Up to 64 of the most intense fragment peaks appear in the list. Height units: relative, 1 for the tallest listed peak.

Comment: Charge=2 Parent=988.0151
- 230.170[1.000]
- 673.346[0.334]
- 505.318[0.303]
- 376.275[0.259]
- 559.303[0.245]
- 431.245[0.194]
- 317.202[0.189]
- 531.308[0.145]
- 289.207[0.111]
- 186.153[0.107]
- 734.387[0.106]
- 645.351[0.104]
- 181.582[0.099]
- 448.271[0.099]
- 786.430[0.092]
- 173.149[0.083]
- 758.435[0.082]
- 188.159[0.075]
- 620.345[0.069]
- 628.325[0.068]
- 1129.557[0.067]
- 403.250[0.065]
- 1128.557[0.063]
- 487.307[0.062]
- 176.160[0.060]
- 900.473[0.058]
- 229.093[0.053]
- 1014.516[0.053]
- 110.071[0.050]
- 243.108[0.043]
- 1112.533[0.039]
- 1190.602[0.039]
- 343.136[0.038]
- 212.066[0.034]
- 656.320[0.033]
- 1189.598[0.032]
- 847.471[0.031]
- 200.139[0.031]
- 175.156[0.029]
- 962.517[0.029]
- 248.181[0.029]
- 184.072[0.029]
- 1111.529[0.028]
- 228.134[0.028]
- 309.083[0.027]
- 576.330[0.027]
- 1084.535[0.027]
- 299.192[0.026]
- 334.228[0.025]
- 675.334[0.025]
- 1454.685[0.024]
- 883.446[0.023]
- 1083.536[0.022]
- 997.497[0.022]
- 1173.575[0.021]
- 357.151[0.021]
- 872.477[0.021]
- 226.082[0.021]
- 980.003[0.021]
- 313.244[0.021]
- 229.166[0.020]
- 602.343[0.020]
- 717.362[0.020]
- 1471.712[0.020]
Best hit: (+229.16)-SNQNINNNINDEK(+229.16) (0.99)
Modified residues: a TMT 6/10/11-plex tag on the N-terminus and a TMT 6/10/11-plex tag on K13
Elemental formula: C75[13C]8H137N23[15N]2O30
Calculated mass: 1974.0172 Da
Precursor error: -0.8 ppm
Bonds covered: 12 of 12
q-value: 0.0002
From protein: Activator of Hsp90 ATPase (PF3D7_0306200, O97244)
Residues: 184-196
Organism: Plasmodium falciparum
Stretches of unproven order: none
Fragment assignments: internal-NI-CO = 200.139, internal-NI = 228.134, internal-NN = 229.093, tag ion = 230.170, internal-NQ = 243.108, a(1) = 289.207, b(1) = 317.202, internal-NNN = 343.136, internal-NQN = 357.151, y(1) = 376.275, a(2) = 403.250, b(2) = 431.245, y(2)-H2O = 487.307, y(2) = 505.318, a(3) = 531.308, b(3) = 559.303, y(3) = 620.345, a(4) = 645.351, b(4)-NH3 = 656.320, b(4) = 673.346, y(4)-NH3 = 717.362, y(4) = 734.387, a(5) = 758.435, b(5) = 786.430, y(5) = 847.471, a(6) = 872.477, b(6)-NH3 = 883.446, b(6) = 900.473, b(7)-NH3 = 997.497, b(7) = 1014.516, b(8)-NH3 = 1111.529, b(8) = 1128.557, b(8) iso1 = 1129.557, y(8) = 1189.598, y(8) iso1 = 1190.602

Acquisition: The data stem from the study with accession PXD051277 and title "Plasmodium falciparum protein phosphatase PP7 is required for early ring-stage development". The sample analysed here came from Plasmodium falciparum 3D7. Sample conditions: strain: 3D7 DiCre PP7-HA:loxP; material: schizonts (saponin-lysed parasite pellet); medium: RPMI 1640 with Albumax II in human erythrocytes; extract: SMOAC phosphopeptide enrichment, basic reversed-phase fractionation; tmt channels: vehicle (DMSO) vs rapamycin-induced PP7 disruption, 5 each; fraction: fraction 4. Proteolytic enzyme: trypsin. Instrument: Orbitrap Eclipse, HCD.